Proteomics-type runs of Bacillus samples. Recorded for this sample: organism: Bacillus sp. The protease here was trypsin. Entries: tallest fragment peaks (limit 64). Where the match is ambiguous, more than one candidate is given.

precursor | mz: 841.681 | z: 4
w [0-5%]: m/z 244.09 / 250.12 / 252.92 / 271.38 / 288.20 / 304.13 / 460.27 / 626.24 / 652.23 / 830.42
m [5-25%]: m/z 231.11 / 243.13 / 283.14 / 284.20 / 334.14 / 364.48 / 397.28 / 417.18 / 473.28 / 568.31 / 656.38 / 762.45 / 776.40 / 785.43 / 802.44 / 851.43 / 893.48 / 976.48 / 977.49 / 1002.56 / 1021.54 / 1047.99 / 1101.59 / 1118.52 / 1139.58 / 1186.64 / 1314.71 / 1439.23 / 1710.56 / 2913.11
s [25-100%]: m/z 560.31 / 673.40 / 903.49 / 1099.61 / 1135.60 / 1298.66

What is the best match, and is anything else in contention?
AVLLIHDMQNYFVDAFTAGASPVTELSANIR - very strong, 99%

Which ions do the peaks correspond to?
288.20 = y(2)+; 473.28 = y(4)+; 560.31 = y(5)+; 673.40 = y(6)+; 802.44 = y(7)+; 903.49 = y(8)+; 1002.56 = y(9)+; 1099.61 = y(10)+; 1186.64 = y(11)+; 1314.71 = y(13)+; 284.20 = b(3)+; 397.28 = b(4)+; 762.45 = b(7)+; 893.48 = b(8)+; 1021.54 = b(9)+; 1135.60 = b(10)+; 568.31 = b(10)++; 1298.66 = b(11)+; 830.42 = b(14)++; 656.38 = y(6)-NH3+; 785.43 = y(7)-NH3+; 243.13 = int. EL; 334.14 = int. DAF